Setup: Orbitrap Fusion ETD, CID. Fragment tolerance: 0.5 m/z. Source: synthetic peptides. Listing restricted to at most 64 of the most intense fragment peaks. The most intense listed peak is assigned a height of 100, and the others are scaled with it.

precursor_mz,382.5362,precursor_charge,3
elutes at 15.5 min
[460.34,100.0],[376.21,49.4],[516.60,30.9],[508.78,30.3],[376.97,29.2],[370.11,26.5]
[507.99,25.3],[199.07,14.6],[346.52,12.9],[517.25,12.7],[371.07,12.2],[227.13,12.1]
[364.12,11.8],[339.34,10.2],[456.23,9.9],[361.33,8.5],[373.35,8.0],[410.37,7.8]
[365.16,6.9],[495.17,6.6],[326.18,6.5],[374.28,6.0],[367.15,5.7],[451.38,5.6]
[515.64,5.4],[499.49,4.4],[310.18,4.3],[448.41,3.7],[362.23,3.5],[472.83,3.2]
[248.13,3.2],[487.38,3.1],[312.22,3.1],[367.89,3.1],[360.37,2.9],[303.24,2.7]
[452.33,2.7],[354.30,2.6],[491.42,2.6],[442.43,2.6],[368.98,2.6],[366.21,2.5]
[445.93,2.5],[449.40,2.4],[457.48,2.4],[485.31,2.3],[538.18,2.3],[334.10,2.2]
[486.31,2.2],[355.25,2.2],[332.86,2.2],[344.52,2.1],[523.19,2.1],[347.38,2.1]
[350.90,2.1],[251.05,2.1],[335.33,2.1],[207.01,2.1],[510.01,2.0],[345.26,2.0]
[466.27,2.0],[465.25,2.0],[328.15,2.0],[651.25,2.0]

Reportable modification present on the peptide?
Modifications to report: none.

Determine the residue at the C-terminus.
That is lysine (K).

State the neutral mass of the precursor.
1144.587 Da, i.e. (m/z − 1.00728) × 3.

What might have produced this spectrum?
IIHTGENAYK, probability 0.99

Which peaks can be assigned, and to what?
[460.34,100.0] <y8^2+>,[376.21,49.4] <?>,[516.60,30.9] <y9^2+>,[508.78,30.3] <?>,[376.97,29.2] <?>,[370.11,26.5] <?>
[507.99,25.3] <?>,[199.07,14.6] <a2>,[346.52,12.9] <?>,[517.25,12.7] <?>,[371.07,12.2] <?>,[227.13,12.1] <b2>
[364.12,11.8] <b3>,[339.34,10.2] <?>,[456.23,9.9] <?>,[361.33,8.5] <?>,[373.35,8.0] <?>,[410.37,7.8] <?>
[365.16,6.9] <?>,[495.17,6.6] <y4>,[326.18,6.5] <?>,[374.28,6.0] <?>,[367.15,5.7] <?>,[451.38,5.6] <?>
[515.64,5.4] <?>,[499.49,4.4] <?>,[310.18,4.3] <y2>,[448.41,3.7] <?>,[362.23,3.5] <?>,[472.83,3.2] <?>
[248.13,3.2] <?>,[487.38,3.1] <?>,[312.22,3.1] <?>,[367.89,3.1] <?>,[360.37,2.9] <?>,[303.24,2.7] <?>
[452.33,2.7] <?>,[354.30,2.6] <?>,[491.42,2.6] <?>,[442.43,2.6] <?>,[368.98,2.6] <?>,[366.21,2.5] <?>
[445.93,2.5] <?>,[449.40,2.4] <?>,[457.48,2.4] <?>,[485.31,2.3] <?>,[538.18,2.3] <?>,[334.10,2.2] <?>
[486.31,2.2] <?>,[355.25,2.2] <?>,[332.86,2.2] <?>,[344.52,2.1] <?>,[523.19,2.1] <?>,[347.38,2.1] <?>
[350.90,2.1] <?>,[251.05,2.1] <?>,[335.33,2.1] <?>,[207.01,2.1] <?>,[510.01,2.0] <?>,[345.26,2.0] <?>
[466.27,2.0] <?>,[465.25,2.0] <b4>,[328.15,2.0] <?>,[651.25,2.0] <b6>

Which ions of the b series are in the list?
b2, b3, b4 and b6.